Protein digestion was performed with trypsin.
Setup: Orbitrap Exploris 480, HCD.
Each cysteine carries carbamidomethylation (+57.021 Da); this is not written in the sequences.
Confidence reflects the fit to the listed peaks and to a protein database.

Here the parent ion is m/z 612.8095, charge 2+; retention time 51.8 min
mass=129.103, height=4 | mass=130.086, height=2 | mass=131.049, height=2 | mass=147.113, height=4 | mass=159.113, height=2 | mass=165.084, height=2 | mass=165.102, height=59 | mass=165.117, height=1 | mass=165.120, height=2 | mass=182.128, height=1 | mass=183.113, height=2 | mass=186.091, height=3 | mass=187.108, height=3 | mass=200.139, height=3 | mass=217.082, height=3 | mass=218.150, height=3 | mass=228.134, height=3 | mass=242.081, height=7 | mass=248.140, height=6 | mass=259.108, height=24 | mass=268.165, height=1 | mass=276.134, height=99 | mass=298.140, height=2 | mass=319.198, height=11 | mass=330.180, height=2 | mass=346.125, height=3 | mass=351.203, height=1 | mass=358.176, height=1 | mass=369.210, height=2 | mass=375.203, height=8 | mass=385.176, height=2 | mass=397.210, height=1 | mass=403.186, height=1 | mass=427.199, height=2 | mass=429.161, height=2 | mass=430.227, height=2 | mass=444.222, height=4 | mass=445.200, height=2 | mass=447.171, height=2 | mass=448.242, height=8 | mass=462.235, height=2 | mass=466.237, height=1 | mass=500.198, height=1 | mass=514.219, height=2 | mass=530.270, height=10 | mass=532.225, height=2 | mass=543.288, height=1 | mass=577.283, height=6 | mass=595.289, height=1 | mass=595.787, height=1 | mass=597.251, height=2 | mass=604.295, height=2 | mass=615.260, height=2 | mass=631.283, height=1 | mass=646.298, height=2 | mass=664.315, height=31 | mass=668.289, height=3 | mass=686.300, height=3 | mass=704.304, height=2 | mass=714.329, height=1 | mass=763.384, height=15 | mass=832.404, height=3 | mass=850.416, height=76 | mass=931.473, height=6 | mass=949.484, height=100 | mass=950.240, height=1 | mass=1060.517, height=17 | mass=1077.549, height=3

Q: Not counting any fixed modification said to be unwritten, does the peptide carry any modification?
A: No reportable modification.

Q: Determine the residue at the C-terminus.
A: Lysine, symbol K.

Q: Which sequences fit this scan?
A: FQVSVSEETAK
How sure: 0.99

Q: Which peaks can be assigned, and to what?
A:
- y1, 147.113
- y2, 218.150
- y3, 319.198
- y4, 448.242
- y5, 577.283
- y6, 664.315
- y7, 763.384
- y8, 850.416
- y9, 949.484
- y10, 1077.549
- b2, 276.134
- b3, 375.203
- b4, 462.235
- y1-H2O, 129.103
- y1-NH3, 130.086
- y2-H2O, 200.139
- y4-H2O, 430.227
- y6-H2O, 646.298
- y8-H2O, 832.404
- y9-H2O, 931.473
- y9-H2O^2+, 466.237
- y10-NH3, 1060.517
- y10-H2O^2+, 530.270
- b2-NH3, 259.108
- b3-NH3, 358.176
- b4-H2O, 444.222
- b5-H2O, 543.288
- a2, 248.140
- prec-NH3^2+, 604.295
- int VS-CO, 159.113
- int VS, 187.108
- int SE, 217.082
- int QV, 228.134
- int SEE, 346.125
- int SVSE, 403.186
- int SEET, 447.171